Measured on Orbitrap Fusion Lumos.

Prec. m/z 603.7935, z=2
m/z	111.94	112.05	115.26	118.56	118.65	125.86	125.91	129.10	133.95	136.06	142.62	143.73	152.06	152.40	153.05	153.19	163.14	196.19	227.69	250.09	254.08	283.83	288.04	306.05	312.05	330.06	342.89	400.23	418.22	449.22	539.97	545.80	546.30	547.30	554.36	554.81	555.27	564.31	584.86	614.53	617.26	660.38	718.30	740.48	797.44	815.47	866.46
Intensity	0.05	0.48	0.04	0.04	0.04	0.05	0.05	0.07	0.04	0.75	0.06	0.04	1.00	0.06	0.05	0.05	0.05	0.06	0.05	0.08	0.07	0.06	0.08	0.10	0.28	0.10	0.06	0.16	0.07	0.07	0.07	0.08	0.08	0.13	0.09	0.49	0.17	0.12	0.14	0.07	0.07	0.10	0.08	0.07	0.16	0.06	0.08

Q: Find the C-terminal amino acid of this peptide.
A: Arginine (R).

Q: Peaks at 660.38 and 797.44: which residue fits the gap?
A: That is a gap of 137.06, so it matches histidine (H) (residue mass 137.06).

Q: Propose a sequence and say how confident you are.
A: {"KNS(+79.97)HLFPQR": "99%"}

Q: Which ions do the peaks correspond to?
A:
ion	m/z
precursor-98^2+	554.81
y6	797.44
y3	400.23
y4	547.30
y5	660.38
y7-98	866.46
b4-98	449.22

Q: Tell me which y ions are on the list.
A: y3, y4, y5 and y6.

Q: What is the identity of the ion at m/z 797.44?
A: mz=797.44; ion=y6; description=the last 6 residues (HLFPQR), charge 1+

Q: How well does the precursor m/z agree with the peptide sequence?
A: The calculated m/z is 603.7926, so the error is +1.5 ppm.